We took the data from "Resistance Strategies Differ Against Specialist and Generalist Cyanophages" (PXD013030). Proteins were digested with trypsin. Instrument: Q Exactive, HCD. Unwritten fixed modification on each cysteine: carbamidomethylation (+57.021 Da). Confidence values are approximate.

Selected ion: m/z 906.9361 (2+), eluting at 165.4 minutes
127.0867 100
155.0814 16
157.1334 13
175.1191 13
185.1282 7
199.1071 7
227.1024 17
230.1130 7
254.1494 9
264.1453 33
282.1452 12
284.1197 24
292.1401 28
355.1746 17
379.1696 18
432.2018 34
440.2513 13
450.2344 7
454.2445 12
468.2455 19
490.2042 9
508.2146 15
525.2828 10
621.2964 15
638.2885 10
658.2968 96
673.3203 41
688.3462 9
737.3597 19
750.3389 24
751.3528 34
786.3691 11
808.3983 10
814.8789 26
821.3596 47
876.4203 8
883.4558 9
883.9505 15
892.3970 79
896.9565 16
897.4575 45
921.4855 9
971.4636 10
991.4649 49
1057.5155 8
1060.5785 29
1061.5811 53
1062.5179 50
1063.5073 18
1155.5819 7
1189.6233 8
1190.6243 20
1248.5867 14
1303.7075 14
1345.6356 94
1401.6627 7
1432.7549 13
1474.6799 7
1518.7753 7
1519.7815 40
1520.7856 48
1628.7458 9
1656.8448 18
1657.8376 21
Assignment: AIGPEPWAVAYPEPCR [90%]
Error: -4.9 ppm | Matched intensity: 52% | Backbone bonds with an ion: 11 of 15 | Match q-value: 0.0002 | Measured neutral mass: 1811.858 Da
Fragment annotation:
y1 +R: 175.1191
y3 +PC: 432.2018
y5 +PE: 658.2968
y6 +Y: 821.3596
y7 +A: 892.3970
y8 +V: 991.4649
y10 +WA: 1248.5867
y11 +P: 1345.6356
y11(2+): 673.3203
y12 +E: 1474.6799
y13(2+) +P: 786.3691
y14 +G: 1628.7458
y14(2+): 814.8789
b2 +AI: 185.1282
b5 +GPE: 468.2455
b9: 921.4855
b11 +AY: 1155.5819
b5-H2O: 450.2344
a2: 157.1334
a5: 440.2513
internal GP-CO: 127.0867
internal GP: 155.0814
internal PE-CO: 199.1071
internal PE: 227.1024
internal PWA: 355.1746
internal PWAV: 454.2445
internal PWAVA: 525.2828
internal PWAVAY: 688.3462